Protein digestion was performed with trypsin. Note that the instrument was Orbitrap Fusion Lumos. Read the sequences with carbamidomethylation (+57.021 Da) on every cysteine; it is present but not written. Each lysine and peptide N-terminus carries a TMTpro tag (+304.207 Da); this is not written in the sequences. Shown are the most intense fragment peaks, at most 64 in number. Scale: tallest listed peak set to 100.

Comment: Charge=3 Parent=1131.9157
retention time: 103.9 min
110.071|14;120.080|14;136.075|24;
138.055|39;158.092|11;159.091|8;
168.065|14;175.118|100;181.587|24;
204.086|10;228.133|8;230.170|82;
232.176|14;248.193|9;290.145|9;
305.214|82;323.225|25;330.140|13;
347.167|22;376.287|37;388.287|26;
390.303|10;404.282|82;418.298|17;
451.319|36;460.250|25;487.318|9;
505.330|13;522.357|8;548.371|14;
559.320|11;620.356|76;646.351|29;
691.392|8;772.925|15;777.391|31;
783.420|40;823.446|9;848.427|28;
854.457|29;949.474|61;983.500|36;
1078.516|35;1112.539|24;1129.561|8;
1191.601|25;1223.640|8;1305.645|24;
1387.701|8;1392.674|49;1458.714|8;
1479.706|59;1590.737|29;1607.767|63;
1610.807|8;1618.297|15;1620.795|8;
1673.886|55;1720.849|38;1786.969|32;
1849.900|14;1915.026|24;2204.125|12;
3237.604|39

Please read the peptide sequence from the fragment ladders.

The uncharged mass of the precursor at m/z 1131.9157 (3+) is 3392.725 Da.

y series | from C-terminus | start H2O + H+ (19.018):
y1 175.118: +156.100 = R
y2 290.145: +115.027 = D
y3 347.167: +57.022 = G
y4 460.250: +113.083 = L/I
y5 559.320: +99.070 = V
y6 646.351: +87.031 = S
y7 777.391: +131.040 = M
y8 848.427: +71.036 = A
y9 949.474: +101.047 = T
y10 1078.516: +129.042 = E
y11 1191.601: +113.085 = L/I
y12 1305.645: +114.044 = N
y13 1392.674: +87.029 = S
y14 1479.706: +87.032 = S
y15 1607.767: +128.061 = Q
y16 1720.849: +113.082 = L/I
y17 1849.900: +129.051 = E
Difference between MH+ and the last y ion: 1543.83 = an unassigned stretch

We read the b series from the N-terminus, starting from a proton (1.007):
b1 404.282: +403.275 = V with the terminal +304.21
b2 505.330: +101.048 = T
b3 620.356: +115.026 = D
b4 783.420: +163.064 = Y
b5 854.457: +71.037 = A
b6 983.500: +129.043 = E
b7 1112.539: +129.039 = E
b9 1673.886: +561.347 = a gap that may be E + K(+304.21) (this step gives no order)
b10 1786.969: +113.083 = L/I
b11 1915.026: +128.057 = Q

b 1112.539 plus y 1849.900 differs from the neutral mass plus two protons by 432.30 = K(+304.21)

Record: peptide VTDYAEEKEIQSSNLETAMSVIGDR, matched; mass 3392.727 Da, calculated. The steps do not tell L from I, so the letters chosen there are not shown by the ladders.

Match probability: 0.99
Fragment matches:
136.075: imm Y
158.092: y1-NH3
175.118: y1
228.133: internal NL
290.145: y2
305.214: whole tag
330.140: y3-NH3
347.167: y3
376.287: a1
404.282: b1
460.250: y4
487.318: b2-H2O
505.330: b2
559.320: y5
620.356: b3
646.351: y6
691.392: internal EEK
772.925: b8 2+
777.391: y7
783.420: b4
848.427: y8
854.457: b5
949.474: y9
983.500: b6
1078.516: y10
1112.539: b7
1191.601: y11
1305.645: y12
1387.701: y22 2+
1392.674: y13
1479.706: y14
1590.737: y15-NH3
1607.767: y15
1673.886: b9
1720.849: y16
1786.969: b10
1849.900: y17
1915.026: b11